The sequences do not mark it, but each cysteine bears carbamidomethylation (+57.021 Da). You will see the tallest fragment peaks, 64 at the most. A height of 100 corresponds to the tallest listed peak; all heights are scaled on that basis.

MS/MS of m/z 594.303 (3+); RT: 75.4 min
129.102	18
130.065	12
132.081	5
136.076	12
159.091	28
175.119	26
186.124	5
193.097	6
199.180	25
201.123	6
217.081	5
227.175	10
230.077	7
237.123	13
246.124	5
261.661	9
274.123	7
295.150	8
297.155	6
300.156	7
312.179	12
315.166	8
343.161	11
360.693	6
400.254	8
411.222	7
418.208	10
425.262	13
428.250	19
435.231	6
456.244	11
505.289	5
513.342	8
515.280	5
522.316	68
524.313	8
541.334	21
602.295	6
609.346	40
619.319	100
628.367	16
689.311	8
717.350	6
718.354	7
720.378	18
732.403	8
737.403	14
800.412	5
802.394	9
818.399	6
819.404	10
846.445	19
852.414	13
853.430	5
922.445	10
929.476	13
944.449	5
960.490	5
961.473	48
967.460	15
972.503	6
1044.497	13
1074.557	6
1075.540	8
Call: KGEILSWDDQSPIHR
Match probability: 0.99
PTMs: none
Elemental formula: C78H121N23O25
Monoisotopic mass: 1779.8904 Da
Cleavages seen: 13 of 14
Observed mass: 1779.887 Da
Peak identities:
Imm-W 159.09
y(1) 175.12
b(2) 186.12
internal IL-CO 199.18
internal LS 201.12
internal IL 227.18
y(4) 2+ 261.66
y(2)-NH3 295.15
b(3)-H2O 297.16
internal GEI 300.16
y(2) 312.18
b(3) 315.17
y(6)-NH3 2+ 360.69
a(4) 400.25
b(4)-NH3 411.22
y(7)-NH3 2+ 418.21
y(3) 425.26
b(4) 428.25
y(4)-NH3 505.29
a(5) 513.34
y(4) 522.32
b(5)-NH3 524.31
b(5) 541.33
y(5) 609.35
b(6) 628.37
y(6)-NH3 720.38
y(6) 737.40
y(14)-NH3 2+ 818.40
b(8) 929.48
y(8) 967.46
b(9) 1044.50

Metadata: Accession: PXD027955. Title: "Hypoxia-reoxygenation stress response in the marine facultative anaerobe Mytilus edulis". The sample material stems from Mytilus edulis. The sample: material: digestive gland mitochondria; extract: phosphoprotein enrichment; treatment: normoxic control. The proteins had been digested by trypsin. The spectra were recorded on Q Exactive.